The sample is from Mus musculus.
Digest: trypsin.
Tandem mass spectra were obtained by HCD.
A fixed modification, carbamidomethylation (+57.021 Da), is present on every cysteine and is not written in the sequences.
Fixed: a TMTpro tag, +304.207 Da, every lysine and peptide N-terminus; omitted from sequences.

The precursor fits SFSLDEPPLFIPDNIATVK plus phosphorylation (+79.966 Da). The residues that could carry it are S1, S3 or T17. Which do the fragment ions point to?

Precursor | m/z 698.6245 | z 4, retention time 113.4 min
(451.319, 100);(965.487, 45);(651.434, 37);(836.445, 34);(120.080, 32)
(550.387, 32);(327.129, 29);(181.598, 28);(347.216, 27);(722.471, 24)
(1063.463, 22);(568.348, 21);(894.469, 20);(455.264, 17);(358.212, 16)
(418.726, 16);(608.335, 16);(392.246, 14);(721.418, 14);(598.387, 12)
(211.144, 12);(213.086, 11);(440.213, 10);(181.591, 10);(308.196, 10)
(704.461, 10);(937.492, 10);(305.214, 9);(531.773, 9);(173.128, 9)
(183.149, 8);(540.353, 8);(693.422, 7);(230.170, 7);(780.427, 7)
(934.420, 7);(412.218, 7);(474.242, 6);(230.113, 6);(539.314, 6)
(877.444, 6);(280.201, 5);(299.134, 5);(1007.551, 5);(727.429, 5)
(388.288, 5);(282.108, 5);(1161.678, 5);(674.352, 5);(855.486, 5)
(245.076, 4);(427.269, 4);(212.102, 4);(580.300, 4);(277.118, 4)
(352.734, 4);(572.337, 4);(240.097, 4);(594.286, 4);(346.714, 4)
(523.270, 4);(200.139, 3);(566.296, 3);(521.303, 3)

The peptide is SFS[+79.9663]LDEPPLFIPDNIATVK, with the modification on S3. On the basis of b1 at 392.246 and b2 at 539.314, the site that fits is S3, not S1. S3 fits y3 at 651.434, y4 at 722.471 and b6 at 1063.463; the alternative, T17, fails to.

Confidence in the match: 99%
Matched peaks: 120.080 -> F immonium | 183.149 -> int PL-CO | 211.144 -> int PL | 213.086 -> int PD | 245.076 -> int DE | 305.214 -> cleaved tag | 308.196 -> int PPL | 327.129 -> int PDN | 352.734 -> y4-H2O^2+ | 358.212 -> int PLF | 392.246 -> b1 | 440.213 -> int IPDN | 451.319 -> y1 | 455.264 -> int PPLF | 521.303 -> b2-H2O | 539.314 -> b2 | 550.387 -> y2 | 568.348 -> int PPLFI | 572.337 -> y8-H2O^2+ | 608.335 -> b3-H3PO4 | 651.434 -> y3 | 704.461 -> y4-H2O | 721.418 -> b4-H3PO4 | 722.471 -> y4 | 836.445 -> b5-H3PO4 | 934.420 -> b5 | 965.487 -> b6-H3PO4 | 1063.463 -> b6 | 1161.678 -> y8